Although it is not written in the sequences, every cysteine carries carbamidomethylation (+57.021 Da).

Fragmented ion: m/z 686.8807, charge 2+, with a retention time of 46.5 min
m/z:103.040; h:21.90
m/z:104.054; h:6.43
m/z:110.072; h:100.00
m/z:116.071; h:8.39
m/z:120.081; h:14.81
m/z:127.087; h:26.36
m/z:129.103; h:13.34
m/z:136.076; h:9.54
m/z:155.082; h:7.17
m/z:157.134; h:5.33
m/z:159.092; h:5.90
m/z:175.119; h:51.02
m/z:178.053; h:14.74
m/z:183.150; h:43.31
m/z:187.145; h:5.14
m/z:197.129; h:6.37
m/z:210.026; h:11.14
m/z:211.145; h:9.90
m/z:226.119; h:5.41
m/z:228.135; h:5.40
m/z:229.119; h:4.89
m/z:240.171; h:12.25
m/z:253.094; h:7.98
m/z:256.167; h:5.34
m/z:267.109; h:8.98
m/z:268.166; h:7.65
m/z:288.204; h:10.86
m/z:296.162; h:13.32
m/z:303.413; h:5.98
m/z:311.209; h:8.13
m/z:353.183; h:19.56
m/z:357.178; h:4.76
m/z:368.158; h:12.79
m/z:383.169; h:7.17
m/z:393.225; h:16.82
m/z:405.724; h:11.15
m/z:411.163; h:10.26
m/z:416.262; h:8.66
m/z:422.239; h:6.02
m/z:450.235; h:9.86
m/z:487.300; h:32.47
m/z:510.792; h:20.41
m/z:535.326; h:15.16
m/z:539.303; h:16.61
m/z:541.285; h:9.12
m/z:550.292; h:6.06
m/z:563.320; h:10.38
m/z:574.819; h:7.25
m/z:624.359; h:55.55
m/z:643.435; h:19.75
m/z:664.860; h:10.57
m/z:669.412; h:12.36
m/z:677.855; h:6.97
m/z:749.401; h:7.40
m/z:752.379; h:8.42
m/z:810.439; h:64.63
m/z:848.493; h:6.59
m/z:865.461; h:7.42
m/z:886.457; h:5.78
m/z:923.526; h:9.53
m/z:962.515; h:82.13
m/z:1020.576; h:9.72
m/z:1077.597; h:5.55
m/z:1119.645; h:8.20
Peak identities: 175.119: y1 | 288.204: y2 | 416.262: y3 | 487.300: y4 | 624.359: y5 | 810.439: y6 | 405.724: y6++ | 923.526: y7 | 1020.576: y8 | 510.792: y8++ | 1077.597: y9 | 539.303: y9++ | 574.819: y10++ | 296.162: b3 | 353.183: b4 | 450.235: b5 | 563.320: b6 | 749.401: b7 | 886.457: b8 | 197.129: a2 | 268.166: a3 | 422.239: a5 | 535.326: a6 | 127.087: internal-GP-CO | 155.082: internal-GP | 183.150: internal-PI-CO | 211.145: internal-PI | 226.119: internal-AGP | 110.072: H immonium | 159.092: W immonium
Interpretation: [Gln->pyro-Glu]-QLAGPIWHAQLR, probability 99%
Modifications: cyclisation to pyroglutamate on the N-terminus
Chemical formula: C64H97N19O15
Bonds covered: 10 of 11
Source protein: Aminopyrimidine aminohydrolase (NITINOP_2201, A0A0S4KT07)
Taxon: Candidatus Nitrospira

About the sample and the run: Sample source (organism): Candidatus Nitrospira inopinata. Digestion: trypsin. How were the spectra acquired? On Q Exactive HF, using HCD.